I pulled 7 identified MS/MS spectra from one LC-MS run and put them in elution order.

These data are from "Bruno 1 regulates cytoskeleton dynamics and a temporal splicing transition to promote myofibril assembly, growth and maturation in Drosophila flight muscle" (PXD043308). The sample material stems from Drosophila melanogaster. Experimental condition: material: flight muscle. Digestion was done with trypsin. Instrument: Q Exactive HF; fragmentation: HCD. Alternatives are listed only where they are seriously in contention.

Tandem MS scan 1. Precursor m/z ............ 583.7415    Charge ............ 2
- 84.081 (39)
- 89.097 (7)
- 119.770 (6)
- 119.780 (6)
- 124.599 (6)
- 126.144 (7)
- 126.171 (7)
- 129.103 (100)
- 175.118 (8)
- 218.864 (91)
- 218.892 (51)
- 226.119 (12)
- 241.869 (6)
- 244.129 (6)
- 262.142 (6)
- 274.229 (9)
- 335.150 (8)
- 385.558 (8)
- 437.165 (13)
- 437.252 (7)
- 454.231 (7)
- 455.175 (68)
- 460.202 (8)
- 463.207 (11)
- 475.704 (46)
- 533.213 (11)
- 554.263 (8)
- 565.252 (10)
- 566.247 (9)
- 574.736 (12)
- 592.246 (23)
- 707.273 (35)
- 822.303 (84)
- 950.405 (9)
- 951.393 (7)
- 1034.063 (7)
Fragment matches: 175.118 -> y1, 335.150 -> y2, 463.207 -> y3, 592.246 -> y4, 707.273 -> y5, 822.303 -> y6, 950.405 -> y7, 475.704 -> y7 2+, 533.213 -> y8 2+, 460.202 -> b4, 574.736 -> precursor-H2O 2+, 84.081 -> imm K-NH3
Candidates, best first: {"TDKDDEQC[Carbamidomethyl]R": "very strong"}
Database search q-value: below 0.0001 | Protein: Proteasomal ubiquitin receptor ADRM1 homolog (Rpn13, Q7K2G1) | Residues: 108-116 | Taxon: Drosophila melanogaster | Residues the ladder does not order: none

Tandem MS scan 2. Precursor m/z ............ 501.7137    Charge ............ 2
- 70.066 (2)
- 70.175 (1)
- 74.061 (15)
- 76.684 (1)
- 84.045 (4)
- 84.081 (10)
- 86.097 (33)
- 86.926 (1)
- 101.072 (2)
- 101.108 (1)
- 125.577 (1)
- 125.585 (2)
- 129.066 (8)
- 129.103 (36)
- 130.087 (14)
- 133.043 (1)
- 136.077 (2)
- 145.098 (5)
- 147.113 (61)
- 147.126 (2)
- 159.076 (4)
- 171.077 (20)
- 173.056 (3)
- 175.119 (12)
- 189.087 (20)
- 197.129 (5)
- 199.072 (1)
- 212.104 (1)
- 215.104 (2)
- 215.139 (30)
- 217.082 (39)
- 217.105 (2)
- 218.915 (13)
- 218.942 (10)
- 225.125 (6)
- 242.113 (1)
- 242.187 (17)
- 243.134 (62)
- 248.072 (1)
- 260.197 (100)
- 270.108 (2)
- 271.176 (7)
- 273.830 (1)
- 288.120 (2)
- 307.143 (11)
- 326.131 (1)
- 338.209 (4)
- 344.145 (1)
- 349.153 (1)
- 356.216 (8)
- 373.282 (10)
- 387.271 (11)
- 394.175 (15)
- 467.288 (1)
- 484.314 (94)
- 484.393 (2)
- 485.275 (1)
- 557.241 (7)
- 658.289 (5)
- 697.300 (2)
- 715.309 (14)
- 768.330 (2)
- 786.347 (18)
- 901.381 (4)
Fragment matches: 147.113 -> y1, 307.143 -> y2, 394.175 -> y3, 557.241 -> y4, 658.289 -> y5, 715.309 -> y6, 786.347 -> y7, 901.381 -> y8, 217.082 -> b2, 288.120 -> b3, 129.103 -> y1-H2O, 130.087 -> y1-NH3, 697.300 -> y6-H2O, 349.153 -> y6-H2O 2+, 768.330 -> y7-H2O, 199.072 -> b2-H2O, 270.108 -> b3-H2O, 74.061 -> a1, 189.087 -> a2, 84.081 -> imm K-NH3, 101.108 -> imm K, 133.043 -> imm C(cam), 136.077 -> imm Y
Candidates, best first: {"TDAGTYSC[Carbamidomethyl]K": "very strong"}
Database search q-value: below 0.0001 | Protein: Protein Obscurin (Obsc, A8DYP0) | Residues: 1192-1200 | Taxon: Drosophila melanogaster | Residues the ladder does not order: none

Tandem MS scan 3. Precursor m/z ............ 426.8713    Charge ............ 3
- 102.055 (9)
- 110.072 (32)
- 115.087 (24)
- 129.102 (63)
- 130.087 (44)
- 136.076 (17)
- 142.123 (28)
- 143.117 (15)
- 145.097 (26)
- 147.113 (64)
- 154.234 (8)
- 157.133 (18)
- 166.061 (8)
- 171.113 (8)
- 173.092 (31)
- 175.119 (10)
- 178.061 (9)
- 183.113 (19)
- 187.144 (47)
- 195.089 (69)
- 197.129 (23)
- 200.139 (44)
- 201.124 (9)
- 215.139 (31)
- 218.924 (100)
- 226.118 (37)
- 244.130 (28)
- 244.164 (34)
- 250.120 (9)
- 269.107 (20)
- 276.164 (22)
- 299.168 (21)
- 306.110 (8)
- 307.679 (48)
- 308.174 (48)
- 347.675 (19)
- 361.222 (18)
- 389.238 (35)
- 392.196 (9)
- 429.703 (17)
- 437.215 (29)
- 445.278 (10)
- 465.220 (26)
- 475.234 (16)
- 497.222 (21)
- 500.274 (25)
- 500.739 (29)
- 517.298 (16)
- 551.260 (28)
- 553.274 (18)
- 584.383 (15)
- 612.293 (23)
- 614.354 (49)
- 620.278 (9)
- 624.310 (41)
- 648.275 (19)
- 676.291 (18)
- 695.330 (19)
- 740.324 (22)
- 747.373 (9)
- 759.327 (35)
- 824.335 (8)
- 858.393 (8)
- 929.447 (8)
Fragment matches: 147.113 -> y1, 392.196 -> y4, 676.291 -> y6, 497.222 -> y9 2+, 215.139 -> b2, 129.102 -> y1-H2O, 130.087 -> y1-NH3, 475.234 -> y5-CH4SO, 612.293 -> y6-CH4SO, 759.327 -> y7-CH4SO, 858.393 -> y8-CH4SO, 465.220 -> y9-CH4SO 2+, 197.129 -> b2-H2O, 187.144 -> a2, 110.072 -> imm H
Candidates, best first: {"ITAAVM[Oxidation]HM[Oxidation]GGMK": "strong"}
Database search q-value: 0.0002 | Residues the ladder does not order: I1-T2, A4-M6, H7-M8, G9-M11
Probable co-eluting peptide: GHLENNPQLEK/3 at m/z 426.89, with 195.089 -> b2, 308.174 -> b3, 389.238 -> y3, 437.215 -> b4, 517.298 -> y4, 551.260 -> b5, 614.354 -> y5

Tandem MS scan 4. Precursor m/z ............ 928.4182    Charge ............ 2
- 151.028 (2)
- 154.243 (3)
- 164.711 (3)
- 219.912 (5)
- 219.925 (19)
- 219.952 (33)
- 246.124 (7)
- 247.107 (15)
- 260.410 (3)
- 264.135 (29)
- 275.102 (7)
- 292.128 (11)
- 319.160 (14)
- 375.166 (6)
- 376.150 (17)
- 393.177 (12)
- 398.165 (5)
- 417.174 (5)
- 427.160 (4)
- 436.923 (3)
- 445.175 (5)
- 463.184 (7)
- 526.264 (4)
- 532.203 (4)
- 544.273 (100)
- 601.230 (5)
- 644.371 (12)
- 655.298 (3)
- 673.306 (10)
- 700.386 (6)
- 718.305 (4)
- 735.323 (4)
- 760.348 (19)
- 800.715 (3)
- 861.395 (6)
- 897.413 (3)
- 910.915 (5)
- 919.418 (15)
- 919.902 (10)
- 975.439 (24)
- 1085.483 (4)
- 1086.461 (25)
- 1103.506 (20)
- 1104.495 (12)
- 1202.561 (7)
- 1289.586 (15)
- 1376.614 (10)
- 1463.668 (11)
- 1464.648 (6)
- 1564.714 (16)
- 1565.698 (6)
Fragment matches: 319.160 -> y3, 544.273 -> y5, 673.306 -> y6, 760.348 -> y7, 861.395 -> y8, 975.439 -> y9, 1103.506 -> y10, 1202.561 -> y11, 1289.586 -> y12, 1376.614 -> y13, 1463.668 -> y14, 1564.714 -> y15, 292.128 -> b2, 393.177 -> b3, 526.264 -> y5-H2O, 655.298 -> y6-H2O, 1085.483 -> y10-H2O, 1086.461 -> y10-NH3, 275.102 -> b2-NH3, 375.166 -> b3-H2O, 376.150 -> b3-NH3, 463.184 -> b4-NH3, 735.323 -> b7-H2O, 264.135 -> a2, 919.418 -> precursor-H2O 2+, 919.902 -> precursor-NH3 2+, 398.165 -> int PQGD
Candidates, best first: {"QYTSSSVQNTSEPQGDK": "very strong"}
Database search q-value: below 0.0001 | Protein: Bent, isoform F (bt, D1YSG0) | Residues: 8566-8582 | Taxon: Drosophila melanogaster | Residues the ladder does not order: Q1-Y2, P13-Q14, G15-K17

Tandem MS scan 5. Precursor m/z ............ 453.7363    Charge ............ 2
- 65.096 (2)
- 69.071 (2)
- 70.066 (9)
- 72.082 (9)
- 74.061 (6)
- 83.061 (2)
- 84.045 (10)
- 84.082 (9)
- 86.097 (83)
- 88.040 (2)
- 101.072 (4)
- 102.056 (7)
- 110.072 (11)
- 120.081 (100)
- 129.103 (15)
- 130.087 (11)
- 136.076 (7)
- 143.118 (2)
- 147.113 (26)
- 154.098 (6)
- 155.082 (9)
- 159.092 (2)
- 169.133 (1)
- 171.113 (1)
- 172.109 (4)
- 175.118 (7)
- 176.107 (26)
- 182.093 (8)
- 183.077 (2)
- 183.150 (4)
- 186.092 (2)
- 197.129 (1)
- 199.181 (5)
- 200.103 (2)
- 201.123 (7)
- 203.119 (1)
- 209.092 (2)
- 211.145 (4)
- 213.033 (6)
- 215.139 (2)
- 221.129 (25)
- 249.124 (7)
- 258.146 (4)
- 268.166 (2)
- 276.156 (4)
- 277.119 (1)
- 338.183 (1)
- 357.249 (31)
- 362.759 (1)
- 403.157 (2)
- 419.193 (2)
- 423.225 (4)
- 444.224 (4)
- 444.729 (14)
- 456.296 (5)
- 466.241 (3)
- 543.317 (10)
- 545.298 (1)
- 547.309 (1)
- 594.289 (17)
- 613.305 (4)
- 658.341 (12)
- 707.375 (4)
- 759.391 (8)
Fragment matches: 147.113 -> y1, 276.156 -> y2, 423.225 -> y3, 594.289 -> y5, 707.375 -> y6, 200.103 -> b2, 129.103 -> y1-H2O, 130.087 -> y1-NH3, 258.146 -> y2-H2O, 182.093 -> b2-H2O, 183.077 -> b2-NH3, 466.241 -> b5-H2O, 613.305 -> b6-H2O, 101.072 -> a1, 172.109 -> a2, 444.729 -> precursor-H2O 2+, 143.118 -> int IG-CO, 171.113 -> int IG, 277.119 -> int FE, 84.045 -> imm E-H2O, 84.082 -> imm K-NH3, 86.097 -> imm L/I, 102.056 -> imm E, 120.081 -> imm F
Candidates, best first: {"QAIGNFEK": "strong"}
Residues the ladder does not order: Q1-A2, G4-N5
Probable co-eluting peptide: FTDGEPLK/2 at m/z 453.73, with 249.124 -> b2, 357.249 -> y3, 543.317 -> y5, 658.341 -> y6, 759.391 -> y7

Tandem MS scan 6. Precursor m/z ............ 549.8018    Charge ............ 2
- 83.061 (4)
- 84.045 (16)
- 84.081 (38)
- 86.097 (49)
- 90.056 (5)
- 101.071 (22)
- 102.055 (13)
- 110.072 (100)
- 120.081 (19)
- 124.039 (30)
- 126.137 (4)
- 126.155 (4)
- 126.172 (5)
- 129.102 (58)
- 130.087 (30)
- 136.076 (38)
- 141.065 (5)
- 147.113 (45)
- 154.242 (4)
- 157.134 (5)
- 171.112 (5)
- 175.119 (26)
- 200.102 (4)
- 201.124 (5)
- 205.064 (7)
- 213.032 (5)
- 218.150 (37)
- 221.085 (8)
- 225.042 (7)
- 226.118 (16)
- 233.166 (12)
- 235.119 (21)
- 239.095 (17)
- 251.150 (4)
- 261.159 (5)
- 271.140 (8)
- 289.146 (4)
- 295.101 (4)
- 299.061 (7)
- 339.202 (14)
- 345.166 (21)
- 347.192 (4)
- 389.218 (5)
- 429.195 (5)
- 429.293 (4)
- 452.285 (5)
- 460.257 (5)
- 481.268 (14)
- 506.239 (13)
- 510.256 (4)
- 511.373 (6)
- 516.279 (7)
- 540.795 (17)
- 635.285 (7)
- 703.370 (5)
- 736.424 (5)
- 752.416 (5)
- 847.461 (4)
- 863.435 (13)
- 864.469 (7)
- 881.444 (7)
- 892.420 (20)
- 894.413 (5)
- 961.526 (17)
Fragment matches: 147.113 -> y1, 218.150 -> y2, 347.192 -> y3, 510.256 -> y4, 736.424 -> y6, 864.469 -> y7, 961.526 -> y8, 481.268 -> y8 2+, 235.119 -> b2, 752.416 -> b6, 881.444 -> b7, 129.102 -> y1-H2O, 130.087 -> y1-NH3, 201.124 -> y2-NH3, 847.461 -> y7-NH3, 345.166 -> b3-H2O, 863.435 -> b7-H2O, 540.795 -> precursor-H2O 2+, 226.118 -> int PQ, 339.202 -> int PQL, 452.285 -> int PQLL, 84.045 -> imm E-H2O, 84.081 -> imm K-NH3, 86.097 -> imm L/I, 101.071 -> imm Q, 102.055 -> imm E, 110.072 -> imm H, 136.076 -> imm Y
Candidates, best first: {"HPQLLYEAK": "very strong"}
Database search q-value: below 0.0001 | Protein: Casein kinase I isoform alpha (CkIalpha, P54367) | Residues: 57-65 | Taxon: Drosophila melanogaster | Residues the ladder does not order: none

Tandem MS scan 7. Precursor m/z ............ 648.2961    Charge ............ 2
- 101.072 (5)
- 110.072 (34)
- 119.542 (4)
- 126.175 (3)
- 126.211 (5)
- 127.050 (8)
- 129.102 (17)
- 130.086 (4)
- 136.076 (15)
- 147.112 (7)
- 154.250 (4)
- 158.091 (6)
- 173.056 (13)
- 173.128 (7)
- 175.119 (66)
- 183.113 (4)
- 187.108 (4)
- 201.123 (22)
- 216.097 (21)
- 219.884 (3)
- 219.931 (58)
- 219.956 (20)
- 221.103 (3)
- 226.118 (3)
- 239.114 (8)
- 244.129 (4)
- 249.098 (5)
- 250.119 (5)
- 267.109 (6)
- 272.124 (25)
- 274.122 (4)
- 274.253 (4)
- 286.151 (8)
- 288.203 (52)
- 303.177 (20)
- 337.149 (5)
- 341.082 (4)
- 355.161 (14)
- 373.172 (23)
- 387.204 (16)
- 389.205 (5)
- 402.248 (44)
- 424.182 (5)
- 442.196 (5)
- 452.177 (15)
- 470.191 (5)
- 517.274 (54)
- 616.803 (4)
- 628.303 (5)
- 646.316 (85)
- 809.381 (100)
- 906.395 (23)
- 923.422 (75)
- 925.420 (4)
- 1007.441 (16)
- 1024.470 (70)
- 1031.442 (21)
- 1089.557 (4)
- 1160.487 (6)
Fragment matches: 175.119 -> y1, 303.177 -> y2, 402.248 -> y3, 517.274 -> y4, 646.316 -> y5, 809.381 -> y6, 923.422 -> y7, 1024.470 -> y8, 173.056 -> b2, 272.124 -> b3, 373.172 -> b4, 158.091 -> y1-NH3, 286.151 -> y2-NH3, 628.303 -> y5-H2O, 906.395 -> y7-NH3, 1007.441 -> y8-NH3, 355.161 -> b4-H2O, 470.191 -> b5-NH3, 244.129 -> a3, 173.128 -> int VT-CO, 183.113 -> int VT-H2O, 201.123 -> int VT, 216.097 -> int TN, 101.072 -> imm Q, 136.076 -> imm Y
Candidates, best first: {"GDVTNYEDVQR": "very strong"}
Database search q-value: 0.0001 | Residues the ladder does not order: G1-D2